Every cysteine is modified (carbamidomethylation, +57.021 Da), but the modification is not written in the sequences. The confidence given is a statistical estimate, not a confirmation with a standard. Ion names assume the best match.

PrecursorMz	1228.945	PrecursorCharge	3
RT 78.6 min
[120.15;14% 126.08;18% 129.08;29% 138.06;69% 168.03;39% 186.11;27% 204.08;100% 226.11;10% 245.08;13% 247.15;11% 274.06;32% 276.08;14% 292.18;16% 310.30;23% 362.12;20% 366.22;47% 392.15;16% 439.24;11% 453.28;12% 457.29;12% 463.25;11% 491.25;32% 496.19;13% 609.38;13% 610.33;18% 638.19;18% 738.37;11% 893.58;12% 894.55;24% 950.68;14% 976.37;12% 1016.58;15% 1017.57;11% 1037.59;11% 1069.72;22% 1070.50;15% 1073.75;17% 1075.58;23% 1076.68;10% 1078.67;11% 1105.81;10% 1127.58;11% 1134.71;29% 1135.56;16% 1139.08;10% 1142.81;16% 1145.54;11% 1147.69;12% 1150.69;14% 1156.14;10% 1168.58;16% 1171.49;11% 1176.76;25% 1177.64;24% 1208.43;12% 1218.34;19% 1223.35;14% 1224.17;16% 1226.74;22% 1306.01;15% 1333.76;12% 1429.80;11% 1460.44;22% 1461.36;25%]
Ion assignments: imm. F at 120.15, y1-H2O at 129.08, b2 at 247.15, y2-H2O at 292.18, y2 at 310.30, b3 at 362.12, y3 at 439.24, a4 at 463.25, b4 at 491.25, y4 at 496.19, y5 at 609.38, a5 at 610.33, b5 at 638.19, y6 at 738.37, b15²⁺ at 893.58, y15²⁺ at 950.68, b8 at 976.37, y25³⁺ at 1016.58, b9 at 1075.58, b9 isotope at 1076.68, y9 at 1127.58, y19²⁺ at 1176.76, y21²⁺ at 1306.01, b11 at 1333.76, y24²⁺ at 1460.44
Best candidate: VFDEFKPLVEEPQNLIKQNCELFEQ[Deamidated]LGEYK
Certainty: more likely than not, 80%
Competing matches: VFDEFKPLVEEPQ[Deamidated]NLIKQNCELFEQLGEYK - less likely, 5%
Too few site-determining ions to place the modification firmly.
Protein: Albumin (ALB, P02768)
Position in protein: 397-426
Protein's organism: Homo sapiens
Measured neutral mass: 3683.813 Da

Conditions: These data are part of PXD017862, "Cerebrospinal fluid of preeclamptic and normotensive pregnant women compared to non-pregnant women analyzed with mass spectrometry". Sample organism: Homo sapiens. The study asks whether pregnancy-related proteins in cerebrospinal fluid are associated with preeclampsia. CSF collected at spinal anesthesia from preeclamptic women, normotensive pregnant women and non-pregnant women was compared by label-free proteomics. Conditions of this sample: material: cerebrospinal fluid; clinical group: non-pregnant. Proteins were digested with trypsin. MS instrument: Orbitrap Fusion Lumos | fragmentation: HCD. Expect fragment mass errors of up to 0.5 m/z.